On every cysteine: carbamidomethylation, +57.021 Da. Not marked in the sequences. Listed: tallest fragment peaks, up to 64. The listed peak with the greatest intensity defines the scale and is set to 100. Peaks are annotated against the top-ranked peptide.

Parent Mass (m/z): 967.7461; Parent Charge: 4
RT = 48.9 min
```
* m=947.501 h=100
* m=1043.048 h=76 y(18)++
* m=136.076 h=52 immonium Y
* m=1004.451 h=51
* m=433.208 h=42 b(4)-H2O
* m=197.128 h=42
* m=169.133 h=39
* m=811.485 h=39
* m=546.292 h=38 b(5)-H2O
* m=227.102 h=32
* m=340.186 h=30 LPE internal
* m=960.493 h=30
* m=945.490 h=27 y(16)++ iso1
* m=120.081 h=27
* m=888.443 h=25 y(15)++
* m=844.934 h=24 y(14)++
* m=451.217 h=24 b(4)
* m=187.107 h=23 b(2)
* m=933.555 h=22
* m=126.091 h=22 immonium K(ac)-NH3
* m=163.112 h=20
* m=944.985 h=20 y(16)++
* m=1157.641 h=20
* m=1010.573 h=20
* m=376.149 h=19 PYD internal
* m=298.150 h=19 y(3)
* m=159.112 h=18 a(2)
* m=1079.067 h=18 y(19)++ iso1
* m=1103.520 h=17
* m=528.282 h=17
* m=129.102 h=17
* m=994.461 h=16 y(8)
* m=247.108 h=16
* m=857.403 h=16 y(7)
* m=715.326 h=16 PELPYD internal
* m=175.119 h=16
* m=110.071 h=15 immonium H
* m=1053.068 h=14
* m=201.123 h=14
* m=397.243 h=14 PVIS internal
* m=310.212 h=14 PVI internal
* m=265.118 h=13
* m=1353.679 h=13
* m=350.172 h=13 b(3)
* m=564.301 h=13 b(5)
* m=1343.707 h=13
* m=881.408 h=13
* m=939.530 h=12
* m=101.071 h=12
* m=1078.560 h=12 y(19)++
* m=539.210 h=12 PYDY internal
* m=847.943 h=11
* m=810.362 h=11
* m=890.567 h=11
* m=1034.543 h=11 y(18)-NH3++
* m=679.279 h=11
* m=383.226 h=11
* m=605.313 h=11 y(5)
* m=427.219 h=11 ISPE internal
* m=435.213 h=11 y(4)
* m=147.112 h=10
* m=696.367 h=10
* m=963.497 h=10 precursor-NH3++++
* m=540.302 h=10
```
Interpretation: SVYTLPELPYDYSALAPVISPEIIELHHDK(+42.01)HHAA [90%]
PTMs: acetylation on K30; Elemental formula: C179H267N43O53; Monoisotopic mass: 3866.9519 Da; Mass error: +0.9 ppm; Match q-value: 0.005; Source protein: Superoxide dismutase [Fe-Zn] 1 (sodF1, O51917); Protein positions: 2-35; Species: Streptomyces coelicolor; Observed mass: 3866.955 Da; Termini: one end was not made by the enzyme; Residues the ladder does not order: S1-V2, P6-L15, P17-V18, P21-L26, H28-D29, H32-A34

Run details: Sample species: Streptomyces coelicolor. The study maps lysine acetylation and succinylation in Streptomyces coelicolor and tests how deleting the sirtuin-type deacylases CobB1 and CobB2 changes them. Wild type was profiled for the acetylome, and wild type, ∆SccobB1 and ∆SccobB2 were quantified in three biological replicates after antibody enrichment of acetylated or succinylated peptides. Mycelium from TSB with 50 mM glucose was lysed in urea buffer with deacetylase inhibitors, TCA-precipitated and trypsin-digested. Acetyl- or succinyl-lysine peptides were enriched with antibody beads and run by nanoLC-MS/MS, data-dependent top 20, on a Q Exactive Orbitrap. Sample conditions: strain: M145; material: mycelium cells; medium: TSB with 50 mM glucose; time: log phase, 2 days. Digestion enzyme: trypsin. Spectra were recorded on Q Exactive HF-X using HCD fragmentation.